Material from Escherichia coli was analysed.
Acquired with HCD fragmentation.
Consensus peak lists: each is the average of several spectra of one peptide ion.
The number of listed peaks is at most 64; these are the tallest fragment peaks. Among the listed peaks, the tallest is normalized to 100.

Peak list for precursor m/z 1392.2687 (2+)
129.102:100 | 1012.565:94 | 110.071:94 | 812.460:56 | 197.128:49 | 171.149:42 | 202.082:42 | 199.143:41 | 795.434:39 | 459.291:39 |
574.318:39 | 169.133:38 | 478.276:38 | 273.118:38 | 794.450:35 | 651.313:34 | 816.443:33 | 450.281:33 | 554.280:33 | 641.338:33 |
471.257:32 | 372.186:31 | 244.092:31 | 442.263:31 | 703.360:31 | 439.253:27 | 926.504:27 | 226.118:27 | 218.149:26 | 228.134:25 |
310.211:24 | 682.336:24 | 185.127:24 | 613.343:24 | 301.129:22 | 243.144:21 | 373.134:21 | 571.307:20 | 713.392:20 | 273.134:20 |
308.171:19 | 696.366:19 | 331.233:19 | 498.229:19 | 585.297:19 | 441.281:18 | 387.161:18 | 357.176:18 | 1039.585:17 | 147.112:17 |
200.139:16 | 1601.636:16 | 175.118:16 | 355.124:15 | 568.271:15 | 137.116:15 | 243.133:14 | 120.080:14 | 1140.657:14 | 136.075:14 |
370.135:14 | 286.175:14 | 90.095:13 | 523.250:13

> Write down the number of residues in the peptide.
It contains 25 residues.

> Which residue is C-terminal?
K, lysine.

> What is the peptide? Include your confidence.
{"VVSNANKVNLKFEEAKPVLEDQLAK": "confident"}

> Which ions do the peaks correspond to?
{"129.10": "y(1)-18", "1012.57": "y(9)", "812.46": "b(8)", "171.15": "a(2)", "199.14": "b(2)", "795.43": "b(8)-17", "459.29": "y(4)", "574.32": "y(5)", "273.12": "int. SNA", "794.45": "b(8)-18", "816.44": "y(7)", "554.28": "int. PVLED", "471.26": "b(5)", "372.19": "int. VSNA", "442.26": "y(4)-17", "703.36": "y(6)", "439.25": "int. PVLE", "926.50": "b(9)", "218.15": "y(2)", "310.21": "int. PVL", "682.34": "int. PVLEDQ", "373.13": "int. EDQ", "713.39": "b(7)", "696.37": "b(7)-17", "331.23": "y(3)", "585.30": "b(6)", "441.28": "y(4)-18", "387.16": "int. SNAN", "357.18": "int. DQL", "1039.59": "b(10)", "147.11": "y(1)", "200.14": "y(2)-18", "355.12": "int. EDQ-18", "568.27": "b(6)-17", "120.08": "imm F", "1140.66": "y(10)", "286.18": "b(3)"}

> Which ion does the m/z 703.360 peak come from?
m/z: 703.360 | Ion: y(6) | Description: the last 6 residues (EDQLAK), charge 1+

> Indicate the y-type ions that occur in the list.
y1, y2, y3, y4, y5, y6, y7, y9 and y10.

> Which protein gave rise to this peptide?
TraT complement resistance protein (traT, P13979), residues 214 to 238.